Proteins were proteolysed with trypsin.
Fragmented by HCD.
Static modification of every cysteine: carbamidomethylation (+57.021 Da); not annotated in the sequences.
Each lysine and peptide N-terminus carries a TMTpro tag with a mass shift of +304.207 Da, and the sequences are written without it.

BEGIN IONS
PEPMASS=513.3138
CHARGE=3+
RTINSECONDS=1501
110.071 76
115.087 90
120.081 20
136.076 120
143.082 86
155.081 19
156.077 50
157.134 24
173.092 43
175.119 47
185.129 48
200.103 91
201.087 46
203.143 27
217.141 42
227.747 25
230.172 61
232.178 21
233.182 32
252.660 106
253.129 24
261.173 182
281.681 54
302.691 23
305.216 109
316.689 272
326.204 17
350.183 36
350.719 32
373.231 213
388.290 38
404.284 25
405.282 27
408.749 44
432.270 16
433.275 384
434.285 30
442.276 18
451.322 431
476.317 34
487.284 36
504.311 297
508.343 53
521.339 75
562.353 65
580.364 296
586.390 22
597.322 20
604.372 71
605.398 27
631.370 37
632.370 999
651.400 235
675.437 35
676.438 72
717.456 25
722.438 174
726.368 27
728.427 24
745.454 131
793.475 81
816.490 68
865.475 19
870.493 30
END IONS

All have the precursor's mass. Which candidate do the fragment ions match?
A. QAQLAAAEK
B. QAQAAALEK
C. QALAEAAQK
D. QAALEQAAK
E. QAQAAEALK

A fits best. For the b and y ions, the match counts are 11 for A, 5 for B, 3 for C, 3 for D and 4 for E.

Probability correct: 99%
Matched peaks: int(AA-28) (115.087) | int(AA) (143.082) | int(LA-28) (157.134) | int(AE-28) (173.092) | int(LA) (185.129) | int(AQ) (200.103) | int(AE) (201.087) | y2-18^2 (281.681) | tag ion (305.216) | y3^2 (326.204) | a1 (405.282) | b1 (433.275) | y1 (451.322) | a2 (476.317) | b2-17 (487.284) | b2 (504.311) | y2-18 (562.353) | y2 (580.364) | a3 (604.372) | b3 (632.370) | y3 (651.400) | a4 (717.456) | y4 (722.438) | b4-17 (728.427) | b4 (745.454) | y5 (793.475) | b5 (816.490)